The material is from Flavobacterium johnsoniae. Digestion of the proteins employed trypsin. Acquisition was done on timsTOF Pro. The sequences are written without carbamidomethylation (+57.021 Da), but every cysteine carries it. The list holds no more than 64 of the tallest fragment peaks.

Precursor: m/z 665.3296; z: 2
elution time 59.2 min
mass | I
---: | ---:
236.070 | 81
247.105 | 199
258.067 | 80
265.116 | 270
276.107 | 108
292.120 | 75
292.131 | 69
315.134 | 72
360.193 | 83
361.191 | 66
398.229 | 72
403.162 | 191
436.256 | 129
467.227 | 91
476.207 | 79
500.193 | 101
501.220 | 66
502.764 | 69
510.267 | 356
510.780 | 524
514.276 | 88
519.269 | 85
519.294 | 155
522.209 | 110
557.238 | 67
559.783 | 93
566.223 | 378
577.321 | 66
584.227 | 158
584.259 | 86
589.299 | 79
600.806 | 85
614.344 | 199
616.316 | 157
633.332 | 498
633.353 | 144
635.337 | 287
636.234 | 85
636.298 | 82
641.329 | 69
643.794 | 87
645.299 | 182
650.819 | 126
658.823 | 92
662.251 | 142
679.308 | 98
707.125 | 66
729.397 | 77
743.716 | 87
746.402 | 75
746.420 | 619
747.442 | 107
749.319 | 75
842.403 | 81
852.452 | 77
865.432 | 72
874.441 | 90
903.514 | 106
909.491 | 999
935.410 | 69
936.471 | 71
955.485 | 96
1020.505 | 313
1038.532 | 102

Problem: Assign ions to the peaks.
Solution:
519.294 y4
633.332 y5
746.420 y6
909.491 y7
519.269 y8(2+)
600.806 y9(2+)
584.227 b4
616.316 y5-17
729.397 y6-17
1020.505 y8-17
403.162 b3-18
566.223 b4-18
679.308 b5-18
265.116 a2

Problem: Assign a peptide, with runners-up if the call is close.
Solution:
* EYQYLNCVLK 99%

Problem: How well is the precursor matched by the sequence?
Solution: The m/z calculates to 665.3290, so the error is +0.9 ppm.

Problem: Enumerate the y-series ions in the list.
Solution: y4, y5, y6, y7, y8 and y9.

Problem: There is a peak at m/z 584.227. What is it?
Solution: The ion at m/z 584.227 is b4, corresponding to the first 4 residues (EYQY), charge 1+.